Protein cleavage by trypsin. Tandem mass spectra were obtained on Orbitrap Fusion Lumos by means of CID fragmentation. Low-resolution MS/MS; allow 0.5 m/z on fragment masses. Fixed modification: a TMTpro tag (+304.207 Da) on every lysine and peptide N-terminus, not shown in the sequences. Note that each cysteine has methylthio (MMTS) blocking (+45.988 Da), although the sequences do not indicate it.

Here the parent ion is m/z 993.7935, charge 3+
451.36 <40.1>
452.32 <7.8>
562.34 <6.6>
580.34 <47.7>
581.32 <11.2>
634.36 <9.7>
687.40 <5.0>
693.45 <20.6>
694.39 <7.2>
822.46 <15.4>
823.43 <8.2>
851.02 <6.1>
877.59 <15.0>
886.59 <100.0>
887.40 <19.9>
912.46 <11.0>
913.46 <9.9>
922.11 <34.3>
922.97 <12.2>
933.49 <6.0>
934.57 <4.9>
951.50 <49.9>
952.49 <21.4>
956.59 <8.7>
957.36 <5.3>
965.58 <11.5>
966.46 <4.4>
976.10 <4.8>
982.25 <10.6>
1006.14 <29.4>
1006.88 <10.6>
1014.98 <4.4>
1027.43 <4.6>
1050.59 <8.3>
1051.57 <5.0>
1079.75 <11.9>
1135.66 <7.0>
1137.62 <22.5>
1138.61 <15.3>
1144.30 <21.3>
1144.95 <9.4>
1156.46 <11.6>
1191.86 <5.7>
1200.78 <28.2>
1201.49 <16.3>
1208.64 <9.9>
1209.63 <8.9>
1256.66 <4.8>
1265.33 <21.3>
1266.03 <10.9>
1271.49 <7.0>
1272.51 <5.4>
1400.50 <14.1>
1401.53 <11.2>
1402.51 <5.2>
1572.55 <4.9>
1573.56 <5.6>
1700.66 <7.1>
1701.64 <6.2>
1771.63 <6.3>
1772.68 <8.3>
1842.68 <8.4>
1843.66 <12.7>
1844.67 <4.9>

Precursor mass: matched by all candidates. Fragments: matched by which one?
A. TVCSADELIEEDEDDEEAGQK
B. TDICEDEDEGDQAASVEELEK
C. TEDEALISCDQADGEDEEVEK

(B)
Count of matched b and y ions: 3 for A, 18 for B and 3 for C.

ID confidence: 0.99
Peaks accounted for: y1 451.36, y1 iso1 452.32, y2-H2O 562.34, y2 580.34, y2 iso1 581.32, b3 634.36, y3 693.45, y3 iso1 694.39, y4 822.46, y4 iso1 823.43, b12++ 851.02, b13-H2O++ 877.59, b13++ 886.59, b5 or y14++ 912.46, b14++ 922.11, y5-H2O 933.49, y5 951.50, y5 iso1 952.49, b15-H2O++ 956.59, b15++ 965.58, b16-H2O++ 1006.14, b16++ 1014.98, b6 1027.43, y6 1050.59, y6 iso1 1051.57, b17++ 1079.75, y7 1137.62, y7 iso1 1138.61, b18++ 1144.30, b7 1156.46, b19++ 1200.78, y8 1208.64, y8 iso1 1209.63, b20++ 1265.33, b8 1271.49, b8 iso1 1272.51, b9 1400.50, b9 iso1 1401.53, b11 1572.55, b11 iso1 1573.56, b12 1700.66, b12 iso1 1701.64, b13 1771.63, b13 iso1 1772.68, b14 1842.68